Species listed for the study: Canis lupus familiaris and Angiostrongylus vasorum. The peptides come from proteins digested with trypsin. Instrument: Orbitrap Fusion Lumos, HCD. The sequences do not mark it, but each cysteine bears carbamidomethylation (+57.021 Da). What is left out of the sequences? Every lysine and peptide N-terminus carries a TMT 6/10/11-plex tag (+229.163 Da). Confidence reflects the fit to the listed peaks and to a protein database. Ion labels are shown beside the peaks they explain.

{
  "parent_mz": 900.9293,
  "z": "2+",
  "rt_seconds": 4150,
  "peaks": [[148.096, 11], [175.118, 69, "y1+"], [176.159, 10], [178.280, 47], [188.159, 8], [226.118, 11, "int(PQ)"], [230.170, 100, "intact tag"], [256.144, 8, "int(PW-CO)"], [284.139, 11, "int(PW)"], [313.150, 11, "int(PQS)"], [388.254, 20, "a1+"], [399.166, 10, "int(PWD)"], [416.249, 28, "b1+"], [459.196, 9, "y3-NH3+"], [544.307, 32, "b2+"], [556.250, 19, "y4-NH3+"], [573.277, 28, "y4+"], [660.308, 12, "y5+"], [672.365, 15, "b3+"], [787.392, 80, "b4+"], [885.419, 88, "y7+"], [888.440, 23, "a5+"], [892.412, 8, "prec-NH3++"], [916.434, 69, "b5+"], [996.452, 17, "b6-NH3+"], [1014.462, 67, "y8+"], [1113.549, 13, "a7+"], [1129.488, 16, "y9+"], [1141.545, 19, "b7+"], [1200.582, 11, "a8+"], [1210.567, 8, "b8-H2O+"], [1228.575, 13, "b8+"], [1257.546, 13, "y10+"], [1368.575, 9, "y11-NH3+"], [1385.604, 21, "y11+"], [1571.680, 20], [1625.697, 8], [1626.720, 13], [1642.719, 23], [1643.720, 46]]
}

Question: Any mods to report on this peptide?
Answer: Nope.

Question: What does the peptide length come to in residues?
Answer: The peptide has 12 residues.

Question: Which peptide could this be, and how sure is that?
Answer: WQQDEPQSPWDR
Confidence: firm, 99%

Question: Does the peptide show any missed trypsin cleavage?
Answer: It has none.

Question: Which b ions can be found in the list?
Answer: b1, b2, b3, b4, b5, b7 and b8.

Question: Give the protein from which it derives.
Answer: Apolipoprotein A-I (APOA1, P02648, Canis lupus), residues 22 to 33.